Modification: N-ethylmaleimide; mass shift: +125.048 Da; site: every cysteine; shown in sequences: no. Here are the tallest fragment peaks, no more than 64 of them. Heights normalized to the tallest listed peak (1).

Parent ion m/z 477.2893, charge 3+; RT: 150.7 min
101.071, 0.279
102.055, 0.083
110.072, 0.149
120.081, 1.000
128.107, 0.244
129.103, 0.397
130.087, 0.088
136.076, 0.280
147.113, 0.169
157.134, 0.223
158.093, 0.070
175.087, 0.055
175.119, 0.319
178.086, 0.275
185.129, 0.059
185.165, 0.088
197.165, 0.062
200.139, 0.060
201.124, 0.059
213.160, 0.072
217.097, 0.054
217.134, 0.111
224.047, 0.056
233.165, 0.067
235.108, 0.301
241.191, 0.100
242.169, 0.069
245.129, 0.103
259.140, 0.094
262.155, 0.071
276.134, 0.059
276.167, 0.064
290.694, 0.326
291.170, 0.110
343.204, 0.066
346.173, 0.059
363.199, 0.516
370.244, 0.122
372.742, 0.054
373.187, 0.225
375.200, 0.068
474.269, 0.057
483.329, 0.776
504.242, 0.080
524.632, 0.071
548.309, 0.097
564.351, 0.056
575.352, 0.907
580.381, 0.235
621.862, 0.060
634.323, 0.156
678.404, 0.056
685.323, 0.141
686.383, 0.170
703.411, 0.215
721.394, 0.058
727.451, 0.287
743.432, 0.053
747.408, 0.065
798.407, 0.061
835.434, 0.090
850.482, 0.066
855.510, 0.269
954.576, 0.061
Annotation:
| m/z | ion |
|---|---|
| 101.07 | immonium Q |
| 120.08 | b2-H2O++ |
| 158.09 | y1-NH3 |
| 175.12 | y1 |
| 185.17 | int. VL-CO |
| 201.12 | int. LS |
| 213.16 | int. VL |
| 217.13 | int. PF-CO |
| 233.17 | b4-H2O++ |
| 242.17 | b4++ |
| 245.13 | int. PF |
| 259.14 | y2-NH3 |
| 276.13 | int. FQ |
| 276.17 | y2 |
| 290.69 | b5++ |
| 343.20 | y6-H2O++ |
| 346.17 | y3-NH3 |
| 363.20 | y3 |
| 370.24 | b3 |
| 373.19 | int. PFQ |
| 474.27 | y8++ |
| 483.33 | b4 |
| 575.35 | y5 |
| 580.38 | b5 |
| 686.38 | y6-NH3 |
| 703.41 | y6 |
| 727.45 | b6 |
| 850.48 | y7 |
| 855.51 | b7 |
| 954.58 | b8 |
Ranking:
1. KQILPFQVLSTR: 99%
Molecular formula: C66H112N18O17
Monoisotopic mass: 1428.8453 Da
Observed mass: 1428.846 Da

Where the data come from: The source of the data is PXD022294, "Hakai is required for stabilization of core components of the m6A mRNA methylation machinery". Sample species: Drosophila melanogaster. Experimental condition: strain: S2R+; material: cells; genotype: control knockdown (lacZ dsRNA). Proteolysis: trypsin. Spectra were acquired by HCD fragmentation; the instrument was Q Exactive Plus.